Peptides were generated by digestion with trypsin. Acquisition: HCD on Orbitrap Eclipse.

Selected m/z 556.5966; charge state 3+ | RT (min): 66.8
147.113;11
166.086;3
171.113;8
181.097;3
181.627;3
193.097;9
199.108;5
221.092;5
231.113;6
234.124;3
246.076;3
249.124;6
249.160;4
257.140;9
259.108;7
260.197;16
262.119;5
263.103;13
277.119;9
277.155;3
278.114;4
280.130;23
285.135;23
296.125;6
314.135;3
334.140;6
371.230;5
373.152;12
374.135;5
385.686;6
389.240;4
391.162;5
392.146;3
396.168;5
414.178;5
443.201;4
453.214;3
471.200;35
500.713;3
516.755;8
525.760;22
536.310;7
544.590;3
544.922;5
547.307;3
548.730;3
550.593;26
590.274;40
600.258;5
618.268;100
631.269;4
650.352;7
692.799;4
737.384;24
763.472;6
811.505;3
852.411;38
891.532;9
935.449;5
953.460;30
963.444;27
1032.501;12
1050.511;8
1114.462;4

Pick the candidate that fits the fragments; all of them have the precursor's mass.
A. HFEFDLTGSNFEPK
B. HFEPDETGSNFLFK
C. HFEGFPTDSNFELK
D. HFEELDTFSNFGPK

Option C: HFEGFPTDSNFELK.

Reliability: 0.99
Peak assignments:
618.268 → b5
590.274 → a5
852.411 → y7
471.200 → b4
953.460 → y8
550.593 → parent-H2O^3+
737.384 → y6
285.135 → b2
525.760 → y9^2+
260.197 → y2
1032.501 → y9-H2O
373.152 → internal NFE-H2O
147.113 → y1
257.140 → a2
277.119 → internal FE
516.755 → y9-H2O^2+
171.113 → internal PT-CO
1050.511 → y9
650.352 → y5
536.310 → y4
259.108 → internal FE-H2O
249.124 → internal FE-CO
296.125 → internal PTD-H2O
334.140 → internal FEG
396.168 → b3-H2O
262.119 → internal NF
371.230 → y3-H2O
414.178 → b3
935.449 → y8-H2O
391.162 → internal NFE
199.108 → internal PT
600.258 → b5-H2O
631.269 → b11-H2O^2+
389.240 → y3
1114.462 → b10-H2O
314.135 → internal PTD
234.124 → internal NF-CO
181.097 → internal PT-H2O
500.713 → b9-H2O^2+